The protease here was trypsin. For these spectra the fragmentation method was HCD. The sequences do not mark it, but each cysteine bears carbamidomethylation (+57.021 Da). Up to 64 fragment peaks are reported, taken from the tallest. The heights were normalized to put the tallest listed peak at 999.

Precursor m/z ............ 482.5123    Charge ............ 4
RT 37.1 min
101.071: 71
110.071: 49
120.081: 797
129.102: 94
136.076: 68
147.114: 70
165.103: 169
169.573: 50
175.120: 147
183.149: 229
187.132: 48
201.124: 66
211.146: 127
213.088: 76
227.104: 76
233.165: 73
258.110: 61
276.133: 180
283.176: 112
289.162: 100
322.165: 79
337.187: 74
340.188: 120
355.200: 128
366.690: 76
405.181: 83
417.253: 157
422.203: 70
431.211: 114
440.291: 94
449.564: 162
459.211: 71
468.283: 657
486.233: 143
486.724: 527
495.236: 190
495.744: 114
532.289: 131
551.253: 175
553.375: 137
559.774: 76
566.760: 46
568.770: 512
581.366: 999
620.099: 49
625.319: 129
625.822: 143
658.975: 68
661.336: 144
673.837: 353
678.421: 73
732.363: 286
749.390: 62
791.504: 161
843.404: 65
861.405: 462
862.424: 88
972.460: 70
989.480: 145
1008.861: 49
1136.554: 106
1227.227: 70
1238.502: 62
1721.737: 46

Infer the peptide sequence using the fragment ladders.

The precursor ion at m/z 482.5123 carries charge 4+, so its neutral mass is 1926.020 Da.

Reading from the C-terminal end, the y series starts at water plus a proton (19.018):
y1 175.120: +156.102 = R
y2 289.162: +114.042 = N
y3 417.253: +128.091 = K
y4 532.289: +115.036 = D
y5 661.336: +129.047 = E
y6 732.363: +71.027 = A
y7 861.405: +129.042 = E
y8 989.480: +128.075 = Q
y9 1136.554: +147.074 = F
Final y -> MH+: 790.47 = residues left unassigned

From a start of one proton (1.007), the b ions read from the N-terminal end:
b ion 355.200: +354.193 = residues left unassigned
b ion 468.283: +113.083 = L/I
b ion 581.366: +113.083 = L/I
b ion 678.421: +97.055 = P
b ion 791.504: +113.083 = L/I

These steps get as far as <354.193>LLPLFQEAEDKNR, leaving the gaps open. Leu and Ile weigh the same, so both are written L.

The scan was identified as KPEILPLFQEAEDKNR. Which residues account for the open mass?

KPE weighs 354.190, for the gap of 354.193.
Total: 1926.021 Da calculated, 1926.020 Da from the precursor.

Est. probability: 99%
Identified fragments:
Imm-Q	101.071
Imm-F	120.081
y1+	175.120
int. LP-CO	183.149
int. LP	211.146
int. PE	227.104
int. QE	258.110
int. FQ	276.133
y2+	289.162
y5-H2O++	322.165
b3-H2O+	337.187
int. PEI	340.188
b3+	355.200
y6++	366.690
int. FQE	405.181
y3+	417.253
y7-H2O++	422.203
y7++	431.211
a4+	440.291
y11+++	449.564
b4+	468.283
y8-H2O++	486.233
y8-NH3++	486.724
y8++	495.236
y4+	532.289
a5+	553.375
y9-H2O++	559.774
y9++	568.770
b5+	581.366
y10++	625.319
y10++ isotope	625.822
y5+	661.336
y11++	673.837
b6+	678.421
y6+	732.363
b7+	791.504
y7-H2O+	843.404
y7+	861.405
y8+	989.480
y9+	1136.554